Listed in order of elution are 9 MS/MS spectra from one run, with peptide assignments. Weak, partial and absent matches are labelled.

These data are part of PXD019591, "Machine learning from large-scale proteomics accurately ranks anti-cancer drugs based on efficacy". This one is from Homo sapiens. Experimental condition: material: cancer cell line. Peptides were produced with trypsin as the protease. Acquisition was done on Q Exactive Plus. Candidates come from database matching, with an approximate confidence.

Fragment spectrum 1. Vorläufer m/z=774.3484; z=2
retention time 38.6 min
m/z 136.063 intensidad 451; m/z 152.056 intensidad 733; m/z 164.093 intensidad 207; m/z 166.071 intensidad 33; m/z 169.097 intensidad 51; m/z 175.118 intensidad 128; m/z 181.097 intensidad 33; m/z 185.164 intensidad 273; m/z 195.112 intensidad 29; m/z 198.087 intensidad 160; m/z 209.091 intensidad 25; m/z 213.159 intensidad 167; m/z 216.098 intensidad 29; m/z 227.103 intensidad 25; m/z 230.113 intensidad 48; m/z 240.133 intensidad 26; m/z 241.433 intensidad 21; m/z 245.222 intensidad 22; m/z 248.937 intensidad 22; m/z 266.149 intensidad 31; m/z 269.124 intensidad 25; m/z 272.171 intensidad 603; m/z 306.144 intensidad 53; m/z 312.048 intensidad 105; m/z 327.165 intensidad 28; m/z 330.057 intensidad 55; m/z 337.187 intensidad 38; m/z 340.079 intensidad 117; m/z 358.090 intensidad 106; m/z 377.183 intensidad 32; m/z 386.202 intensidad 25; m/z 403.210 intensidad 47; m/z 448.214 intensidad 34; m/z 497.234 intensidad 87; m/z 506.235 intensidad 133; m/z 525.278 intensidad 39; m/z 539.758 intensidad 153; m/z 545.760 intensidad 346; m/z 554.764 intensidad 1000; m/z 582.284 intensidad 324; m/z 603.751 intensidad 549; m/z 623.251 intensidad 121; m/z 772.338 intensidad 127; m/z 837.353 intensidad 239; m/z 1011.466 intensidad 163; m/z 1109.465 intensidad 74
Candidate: VIEPPAASC(cam)PSS(ph)PR [0.95]
Peak annotations:
m/z 169.097: internal PA
m/z 175.118: y1
m/z 185.164: a2
m/z 195.112: internal PP
m/z 209.091: internal EP-H2O
m/z 213.159: b2
m/z 227.103: internal EP
m/z 230.113: internal AAS
m/z 240.133: internal PAA
m/z 266.149: internal PPA
m/z 272.171: y2
m/z 327.165: internal PAAS
m/z 337.187: internal PPAA
m/z 506.235: y10-H3PO4++
m/z 525.278: y5-H3PO4
m/z 554.764: y11-H3PO4++
m/z 603.751: y11++
m/z 623.251: y5
m/z 772.338: y7-H3PO4
m/z 1011.466: y10-H3PO4

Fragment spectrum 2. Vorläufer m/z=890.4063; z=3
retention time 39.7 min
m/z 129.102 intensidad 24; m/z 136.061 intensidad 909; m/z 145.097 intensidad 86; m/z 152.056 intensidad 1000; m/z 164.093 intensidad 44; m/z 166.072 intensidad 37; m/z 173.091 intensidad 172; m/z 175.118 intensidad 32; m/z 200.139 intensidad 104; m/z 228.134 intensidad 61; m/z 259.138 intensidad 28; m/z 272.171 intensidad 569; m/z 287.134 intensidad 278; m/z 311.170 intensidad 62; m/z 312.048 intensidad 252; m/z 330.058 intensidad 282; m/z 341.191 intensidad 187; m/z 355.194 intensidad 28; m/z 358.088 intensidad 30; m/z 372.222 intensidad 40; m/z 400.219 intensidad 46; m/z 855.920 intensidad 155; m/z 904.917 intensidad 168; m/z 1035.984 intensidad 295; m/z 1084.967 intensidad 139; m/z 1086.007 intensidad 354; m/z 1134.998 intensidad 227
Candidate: TANLTGTDSPETDASASLQQNKS(ph)PR [0.85]
Peak annotations:
m/z 145.097: a2
m/z 173.091: b2
m/z 175.118: y1
m/z 259.138: a3
m/z 272.171: y2
m/z 287.134: b3
m/z 341.191: y3-H3PO4
m/z 372.222: a4
m/z 400.219: b4
m/z 855.920: y16-H3PO4++
m/z 904.917: y16++
m/z 1035.984: y20-H3PO4++
m/z 1084.967: y20++

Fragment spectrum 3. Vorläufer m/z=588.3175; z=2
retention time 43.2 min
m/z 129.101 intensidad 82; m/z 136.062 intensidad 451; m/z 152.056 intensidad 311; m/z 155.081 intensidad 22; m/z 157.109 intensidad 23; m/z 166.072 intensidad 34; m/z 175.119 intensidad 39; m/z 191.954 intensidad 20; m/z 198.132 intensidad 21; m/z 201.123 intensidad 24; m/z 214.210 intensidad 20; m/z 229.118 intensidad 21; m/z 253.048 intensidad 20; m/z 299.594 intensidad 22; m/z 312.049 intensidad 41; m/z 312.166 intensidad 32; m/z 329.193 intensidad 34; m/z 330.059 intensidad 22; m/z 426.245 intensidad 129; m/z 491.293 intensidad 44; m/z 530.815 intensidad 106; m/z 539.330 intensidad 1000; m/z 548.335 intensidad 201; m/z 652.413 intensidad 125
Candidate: RSLS(ph)PILPGR [0.80] or RS(ph)LSPILPGR [0.10]
Peak annotations for the leading candidate:
m/z 155.081: internal PG
m/z 157.109: y1-H2O
m/z 175.119: y1
m/z 201.123: internal SL
m/z 312.166: y3-NH3
m/z 329.193: y3
m/z 426.245: b4-H3PO4
m/z 539.330: p-H3PO4++
m/z 652.413: y6

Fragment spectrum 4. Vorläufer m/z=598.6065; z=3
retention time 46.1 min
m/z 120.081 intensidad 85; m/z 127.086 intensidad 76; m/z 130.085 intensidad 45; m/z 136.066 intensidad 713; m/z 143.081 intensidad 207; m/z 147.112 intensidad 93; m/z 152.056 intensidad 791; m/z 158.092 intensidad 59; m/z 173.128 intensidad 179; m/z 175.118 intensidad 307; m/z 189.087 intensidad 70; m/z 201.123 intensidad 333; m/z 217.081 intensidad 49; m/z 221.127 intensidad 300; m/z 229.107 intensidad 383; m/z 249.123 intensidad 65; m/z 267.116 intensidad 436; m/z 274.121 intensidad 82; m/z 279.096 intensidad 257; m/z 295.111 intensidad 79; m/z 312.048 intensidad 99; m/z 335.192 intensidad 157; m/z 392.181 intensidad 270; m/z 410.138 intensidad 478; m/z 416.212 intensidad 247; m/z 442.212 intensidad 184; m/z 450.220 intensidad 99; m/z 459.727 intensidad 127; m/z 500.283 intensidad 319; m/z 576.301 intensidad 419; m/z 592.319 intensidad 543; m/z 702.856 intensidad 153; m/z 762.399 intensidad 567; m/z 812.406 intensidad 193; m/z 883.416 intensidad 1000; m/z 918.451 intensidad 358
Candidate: AAMYDIISS(ph)PSKDSTK [0.98]
Peak annotations:
m/z 130.085: y1-NH3
m/z 143.081: b2
m/z 147.112: y1
m/z 274.121: b3
m/z 335.192: y3
m/z 392.181: internal YDI
m/z 410.138: internal MYD
m/z 416.212: y8-H3PO4++
m/z 450.220: y4
m/z 459.727: y9-H3PO4++
m/z 762.399: y7
m/z 918.451: y9-H3PO4

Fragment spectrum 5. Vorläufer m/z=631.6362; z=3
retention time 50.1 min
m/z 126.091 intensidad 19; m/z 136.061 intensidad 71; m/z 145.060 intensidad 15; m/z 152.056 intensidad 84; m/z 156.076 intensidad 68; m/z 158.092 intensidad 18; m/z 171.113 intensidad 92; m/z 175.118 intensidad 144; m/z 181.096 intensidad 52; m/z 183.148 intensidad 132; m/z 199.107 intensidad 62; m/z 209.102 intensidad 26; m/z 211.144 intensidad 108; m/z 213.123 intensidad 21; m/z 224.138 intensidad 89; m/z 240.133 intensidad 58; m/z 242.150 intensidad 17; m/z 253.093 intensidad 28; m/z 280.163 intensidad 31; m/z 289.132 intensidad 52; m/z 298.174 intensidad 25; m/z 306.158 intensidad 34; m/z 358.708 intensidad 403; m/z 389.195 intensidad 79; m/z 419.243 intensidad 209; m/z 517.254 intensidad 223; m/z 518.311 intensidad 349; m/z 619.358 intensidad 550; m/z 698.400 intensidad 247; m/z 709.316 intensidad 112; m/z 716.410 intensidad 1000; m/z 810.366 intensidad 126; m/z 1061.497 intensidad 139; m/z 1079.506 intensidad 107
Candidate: GSLQAHDTSS(ph)LPTVIMR [0.45] or GSLQAHDTS(ph)SLPTVIMR [0.45]
Peak annotations for the leading candidate:
m/z 145.060: b2
m/z 158.092: y1-NH3
m/z 171.113: internal PT-CO
m/z 175.118: y1
m/z 181.096: internal PT-H2O
m/z 183.148: internal LP-CO
m/z 199.107: internal PT
m/z 209.102: internal AH
m/z 211.144: internal LP
m/z 240.133: b3-H2O
m/z 242.150: internal LQ
m/z 253.093: internal HD
m/z 280.163: internal PTV-H2O
m/z 289.132: y2-NH3
m/z 298.174: internal PTV
m/z 306.158: y2
m/z 358.708: y6++
m/z 419.243: y3
m/z 518.311: y4
m/z 619.358: y5
m/z 698.400: y6-H2O
m/z 709.316: b7
m/z 716.410: y6
m/z 810.366: b8
m/z 1079.506: b11-H3PO4

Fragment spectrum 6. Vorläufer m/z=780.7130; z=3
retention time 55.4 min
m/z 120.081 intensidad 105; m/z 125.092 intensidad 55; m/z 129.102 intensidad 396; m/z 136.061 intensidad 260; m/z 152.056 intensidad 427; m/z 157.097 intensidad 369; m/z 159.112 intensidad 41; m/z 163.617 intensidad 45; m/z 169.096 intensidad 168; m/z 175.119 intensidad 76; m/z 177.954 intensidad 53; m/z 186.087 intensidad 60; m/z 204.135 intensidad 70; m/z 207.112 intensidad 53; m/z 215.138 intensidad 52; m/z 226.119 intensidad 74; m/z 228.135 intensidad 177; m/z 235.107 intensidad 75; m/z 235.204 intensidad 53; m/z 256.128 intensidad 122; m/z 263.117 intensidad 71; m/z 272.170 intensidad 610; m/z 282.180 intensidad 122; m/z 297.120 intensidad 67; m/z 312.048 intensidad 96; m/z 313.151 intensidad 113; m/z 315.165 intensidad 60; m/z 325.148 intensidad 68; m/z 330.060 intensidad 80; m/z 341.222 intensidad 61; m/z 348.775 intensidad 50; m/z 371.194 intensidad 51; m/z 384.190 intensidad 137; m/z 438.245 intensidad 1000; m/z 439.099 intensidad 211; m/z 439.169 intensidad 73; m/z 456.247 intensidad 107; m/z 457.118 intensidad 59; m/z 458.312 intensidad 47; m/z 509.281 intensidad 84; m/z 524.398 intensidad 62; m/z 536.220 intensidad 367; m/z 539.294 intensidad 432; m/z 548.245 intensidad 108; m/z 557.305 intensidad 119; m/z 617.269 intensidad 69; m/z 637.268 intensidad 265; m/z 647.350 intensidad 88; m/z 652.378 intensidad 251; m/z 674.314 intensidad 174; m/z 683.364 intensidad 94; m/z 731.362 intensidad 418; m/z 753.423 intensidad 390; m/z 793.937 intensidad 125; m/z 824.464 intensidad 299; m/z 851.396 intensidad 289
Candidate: GVASSPAISFGQQSTATLTPS(ph)PR [0.99]
Peak annotations:
m/z 120.081: immonium F
m/z 129.102: a2
m/z 157.097: b2
m/z 169.096: internal PA
m/z 175.119: y1
m/z 186.087: internal GQ
m/z 207.112: internal SF-CO
m/z 215.138: internal TL
m/z 228.135: b3
m/z 235.107: internal SF
m/z 256.128: internal SPA
m/z 272.170: y2
m/z 282.180: internal PAI
m/z 315.165: b4
m/z 384.190: b5-H2O
m/z 438.245: y4-H3PO4
m/z 439.169: y3
m/z 536.220: y4
m/z 539.294: y5-H3PO4
m/z 637.268: y5
m/z 652.378: y6-H3PO4
m/z 683.364: b8
m/z 753.423: y7-H3PO4
m/z 824.464: y8-H3PO4
m/z 851.396: y7

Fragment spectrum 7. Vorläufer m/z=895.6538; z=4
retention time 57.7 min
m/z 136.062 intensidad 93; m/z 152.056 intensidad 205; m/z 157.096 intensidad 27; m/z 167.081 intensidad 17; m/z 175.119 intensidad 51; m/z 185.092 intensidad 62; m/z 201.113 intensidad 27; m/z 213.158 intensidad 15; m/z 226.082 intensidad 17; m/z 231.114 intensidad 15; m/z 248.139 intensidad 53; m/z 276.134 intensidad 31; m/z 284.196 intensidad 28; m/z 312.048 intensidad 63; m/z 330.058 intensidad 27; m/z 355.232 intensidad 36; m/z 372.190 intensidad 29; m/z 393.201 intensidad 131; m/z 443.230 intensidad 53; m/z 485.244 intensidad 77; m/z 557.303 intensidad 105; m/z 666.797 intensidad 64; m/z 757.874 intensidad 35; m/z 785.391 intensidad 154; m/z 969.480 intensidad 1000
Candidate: none found

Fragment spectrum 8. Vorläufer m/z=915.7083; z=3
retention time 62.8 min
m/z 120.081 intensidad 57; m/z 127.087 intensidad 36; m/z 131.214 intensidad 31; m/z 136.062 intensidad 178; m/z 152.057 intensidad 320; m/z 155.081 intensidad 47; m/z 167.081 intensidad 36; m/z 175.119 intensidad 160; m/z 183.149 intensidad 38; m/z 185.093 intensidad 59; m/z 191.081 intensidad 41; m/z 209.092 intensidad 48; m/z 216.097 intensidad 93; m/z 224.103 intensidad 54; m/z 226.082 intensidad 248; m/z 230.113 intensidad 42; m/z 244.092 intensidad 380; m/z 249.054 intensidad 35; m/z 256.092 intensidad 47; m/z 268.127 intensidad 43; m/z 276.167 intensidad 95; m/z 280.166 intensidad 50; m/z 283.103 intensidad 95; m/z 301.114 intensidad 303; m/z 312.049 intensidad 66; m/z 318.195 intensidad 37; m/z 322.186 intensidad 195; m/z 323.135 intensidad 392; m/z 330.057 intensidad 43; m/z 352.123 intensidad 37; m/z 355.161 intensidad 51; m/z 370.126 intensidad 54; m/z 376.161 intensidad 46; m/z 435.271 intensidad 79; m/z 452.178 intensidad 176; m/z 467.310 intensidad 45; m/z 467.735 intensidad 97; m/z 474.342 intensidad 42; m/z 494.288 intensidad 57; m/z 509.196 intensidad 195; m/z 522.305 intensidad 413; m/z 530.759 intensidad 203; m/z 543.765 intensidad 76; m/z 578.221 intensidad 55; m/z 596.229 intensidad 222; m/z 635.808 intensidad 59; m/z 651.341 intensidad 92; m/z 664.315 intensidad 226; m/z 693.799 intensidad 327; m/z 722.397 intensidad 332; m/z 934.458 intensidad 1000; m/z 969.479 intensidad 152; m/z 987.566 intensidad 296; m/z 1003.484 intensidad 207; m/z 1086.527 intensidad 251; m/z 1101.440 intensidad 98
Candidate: QPNEGSSSQEEEGPSTS(ph)PDAESLFR [0.85]
Peak annotations:
m/z 120.081: immonium F
m/z 127.087: internal GP-CO
m/z 155.081: internal GP
m/z 167.081: internal PS-H2O
m/z 175.119: y1
m/z 185.093: internal PS
m/z 209.092: b2-NH3
m/z 216.097: internal SQ
m/z 226.082: internal NE-H2O
m/z 244.092: internal NE
m/z 283.103: internal NEG-H2O
m/z 301.114: internal NEG
m/z 322.186: y2
m/z 323.135: b3-NH3
m/z 435.271: y3
m/z 452.178: b4-NH3
m/z 467.735: y8++
m/z 509.196: b5-NH3
m/z 522.305: y4
m/z 596.229: b6-NH3
m/z 651.341: y5
m/z 693.799: y12++
m/z 722.397: y6
m/z 934.458: y8
m/z 1003.484: y9-H3PO4
m/z 1101.440: y9

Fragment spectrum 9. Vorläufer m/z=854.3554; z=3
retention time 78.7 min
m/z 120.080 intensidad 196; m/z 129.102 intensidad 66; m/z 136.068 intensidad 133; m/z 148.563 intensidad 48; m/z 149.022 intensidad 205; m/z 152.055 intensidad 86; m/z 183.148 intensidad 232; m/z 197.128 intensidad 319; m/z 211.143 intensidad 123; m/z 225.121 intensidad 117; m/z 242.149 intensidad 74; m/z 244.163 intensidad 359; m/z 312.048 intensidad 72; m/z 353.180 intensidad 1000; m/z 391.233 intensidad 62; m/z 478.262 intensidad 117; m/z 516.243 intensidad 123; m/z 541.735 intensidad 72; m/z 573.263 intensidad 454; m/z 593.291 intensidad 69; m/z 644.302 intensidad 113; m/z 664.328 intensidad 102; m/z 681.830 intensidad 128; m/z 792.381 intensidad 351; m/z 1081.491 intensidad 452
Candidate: (ac)-S(ph)LQYGAEETPLAGS(ph)YGAADSFPK [0.98]
Peak annotations:
m/z 120.080: immonium F
m/z 129.102: y1-H2O
m/z 183.148: internal PL-CO
m/z 211.143: internal PL
m/z 225.121: b2-H3PO4
m/z 242.149: internal LQ
m/z 244.163: y2
m/z 353.180: b3-H3PO4
m/z 391.233: y3
m/z 478.262: y4
m/z 516.243: b4-H3PO4
m/z 573.263: b5-H3PO4
m/z 593.291: y5
m/z 644.302: b6-H3PO4
m/z 664.328: y6
m/z 681.830: y14-H3PO4++
m/z 792.381: y8
m/z 1081.491: y11-H3PO4